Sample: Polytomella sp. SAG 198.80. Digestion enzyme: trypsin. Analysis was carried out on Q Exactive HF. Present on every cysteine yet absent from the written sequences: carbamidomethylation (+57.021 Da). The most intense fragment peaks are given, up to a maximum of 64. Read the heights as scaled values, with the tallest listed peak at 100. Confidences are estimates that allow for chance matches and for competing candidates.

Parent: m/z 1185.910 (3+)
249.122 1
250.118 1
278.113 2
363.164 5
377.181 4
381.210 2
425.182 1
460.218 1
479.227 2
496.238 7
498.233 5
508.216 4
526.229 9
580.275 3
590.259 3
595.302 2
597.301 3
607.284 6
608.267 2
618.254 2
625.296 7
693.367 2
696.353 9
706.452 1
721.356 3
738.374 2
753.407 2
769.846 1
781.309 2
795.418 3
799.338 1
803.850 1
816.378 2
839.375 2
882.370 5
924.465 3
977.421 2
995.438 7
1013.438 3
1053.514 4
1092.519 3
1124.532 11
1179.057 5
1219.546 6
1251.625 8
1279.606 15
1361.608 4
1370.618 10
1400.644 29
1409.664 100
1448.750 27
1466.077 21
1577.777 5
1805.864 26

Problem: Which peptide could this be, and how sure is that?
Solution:
* TFNYVIPYGGSSSYTINNEPVKAEEVTVDFSK [99%]

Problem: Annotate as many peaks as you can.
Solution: 249.12: b2, 250.12: int NY-CO, 278.11: int NY, 363.16: b3, 377.18: int NYV, 381.21: y3, 496.24: y4, 498.23: a4, 508.22: b4-H2O, 526.23: b4, 595.30: y5, 597.30: a5, 607.28: b5-H2O, 608.27: b5-NH3, 625.30: b5, 696.35: y6, 721.36: b6-NH3, 738.37: b6, 795.42: y7, 924.47: y8, 1053.51: y9, 1124.53: y10, 1179.06: y21(2+), 1279.61: y24(2+), 1400.64: y26-H2O(2+), 1409.66: y26(2+), 1448.75: y13, 1577.78: y14, 1805.86: y16